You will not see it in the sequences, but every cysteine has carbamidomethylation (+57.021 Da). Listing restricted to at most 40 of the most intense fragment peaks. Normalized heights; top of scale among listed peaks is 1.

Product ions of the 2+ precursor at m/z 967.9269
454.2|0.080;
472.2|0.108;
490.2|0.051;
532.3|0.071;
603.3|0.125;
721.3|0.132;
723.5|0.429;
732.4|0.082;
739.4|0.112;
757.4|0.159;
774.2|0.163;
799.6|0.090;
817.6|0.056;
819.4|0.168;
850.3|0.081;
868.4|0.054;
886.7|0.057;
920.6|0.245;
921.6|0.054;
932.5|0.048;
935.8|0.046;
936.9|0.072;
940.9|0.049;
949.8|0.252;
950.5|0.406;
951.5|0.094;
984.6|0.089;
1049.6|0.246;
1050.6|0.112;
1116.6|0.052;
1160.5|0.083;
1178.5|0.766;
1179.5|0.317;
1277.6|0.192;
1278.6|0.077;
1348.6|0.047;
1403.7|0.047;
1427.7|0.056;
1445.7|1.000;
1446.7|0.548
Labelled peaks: y4 532.3 | y5 603.3 | y6 732.4 | y7 819.4 | y8 920.6 | y9 1049.6 | y10 1178.5 | y11 1277.6 | y12 1348.6 | y13 1445.7 | y13 2+ 723.5 | y14 2+ 774.2 | y15 2+ 817.6 | b5 490.2 | b8 757.4 | b11 1116.6 | b14 1403.7 | y10-H2O 1160.5 | y13-H2O 1427.7 | b5-H2O 472.2 | b8-H2O 739.4 | b9-H2O 868.4 | y8 isotope 921.6 | y9 isotope 1050.6 | y10 isotope 1179.5 | y11 isotope 1278.6 | y13 isotope 1446.7
Top hit: DGESTPAVEETSEADIER (prob. 99%)
Mods: none
Molecular formula: C77H123N21O37
Precursor error: +0.2 ppm
Intensity explained: 78%
Protein match: Phosphatidylglycerol--prolipoprotein diacylglyceryl transferase (lgt, P9WK93)
Species: Mycobacterium tuberculosis
Order not fixed by the main ion series: D1-E3, D15-R18

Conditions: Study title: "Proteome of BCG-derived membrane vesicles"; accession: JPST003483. The biological source of the sample is Mycobacterium tuberculosis variant bovis BCG. The proteomes of membrane vesicles (extracellular vesicles) from Mycobacterium bovis BCG were compared between two culture conditions: static culture in Sauton's medium, used for vaccine production, and planktonic culture in Mueller-Hinton II broth. Two samples came from each condition. Recorded for this sample: strain: BCG; material: membrane vesicles; extract: SDS-PAGE in-gel tryptic digest. The peptides result from digestion with trypsin. Data were collected on LTQ Orbitrap Velos Pro. Fragment masses are of low resolution, good to about 0.5 m/z.